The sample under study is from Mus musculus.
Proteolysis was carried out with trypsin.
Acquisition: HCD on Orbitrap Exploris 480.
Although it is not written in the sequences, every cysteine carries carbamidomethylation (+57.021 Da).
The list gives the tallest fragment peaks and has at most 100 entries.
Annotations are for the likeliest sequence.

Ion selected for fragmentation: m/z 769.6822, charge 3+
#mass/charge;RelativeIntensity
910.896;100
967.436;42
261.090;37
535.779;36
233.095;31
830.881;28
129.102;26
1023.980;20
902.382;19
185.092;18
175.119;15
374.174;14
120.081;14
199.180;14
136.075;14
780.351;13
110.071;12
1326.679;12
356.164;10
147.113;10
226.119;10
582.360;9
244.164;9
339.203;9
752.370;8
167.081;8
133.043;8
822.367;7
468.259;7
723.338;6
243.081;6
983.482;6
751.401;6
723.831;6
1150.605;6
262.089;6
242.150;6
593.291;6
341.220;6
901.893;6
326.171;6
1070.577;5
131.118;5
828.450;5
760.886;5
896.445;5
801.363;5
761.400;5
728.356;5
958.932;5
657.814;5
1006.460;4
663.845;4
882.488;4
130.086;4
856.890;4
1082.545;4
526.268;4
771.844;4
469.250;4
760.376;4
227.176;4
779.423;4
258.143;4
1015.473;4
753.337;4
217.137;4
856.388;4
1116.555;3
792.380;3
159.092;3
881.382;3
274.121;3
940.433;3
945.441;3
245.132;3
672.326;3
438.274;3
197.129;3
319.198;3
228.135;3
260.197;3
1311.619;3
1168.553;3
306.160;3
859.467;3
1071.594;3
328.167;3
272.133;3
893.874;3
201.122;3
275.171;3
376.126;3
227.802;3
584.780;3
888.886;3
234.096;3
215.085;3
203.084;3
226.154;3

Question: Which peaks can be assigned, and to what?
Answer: y1 +R at 175.12, y2 +M at 306.16, y5 +QTH at 672.33, y6 +E at 801.36, y8^2 +LR at 535.78, y9^2 +D at 593.29, y10^2 +E at 657.81, y11^2 +M at 723.34, y12^2 +N at 780.35, y13^2 +T at 830.88, y14^2 +C at 910.90, y15^2 +I at 967.44, y16^2 +L at 1023.98, b2 +EM at 261.09, b3 +L at 374.17, y7-17 at 940.43, y9-17 at 1168.55, y9-17^2 at 584.78, y12-17^2 at 771.84, y13-17^2 at 822.37, y14-18^2 at 901.89, y14-17^2 at 902.38, y15-17^2 at 958.93, y16-17^2 at 1015.47, b2-18 at 243.08, b3-18 at 356.16, b4-18 at 469.25, a2 at 233.10, internal-LI-28 at 199.18, internal-ML-28 at 217.14, internal-LI at 227.18, internal-ML at 245.13, internal-IC at 274.12, internal-CTN at 376.13, imm(H) at 110.07, imm(C(cam)) at 133.04

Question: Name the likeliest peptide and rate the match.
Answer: EMLICTNMEDLREQTHMR (prob. 0.99)

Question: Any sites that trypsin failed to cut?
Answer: It contains 1, located after R12.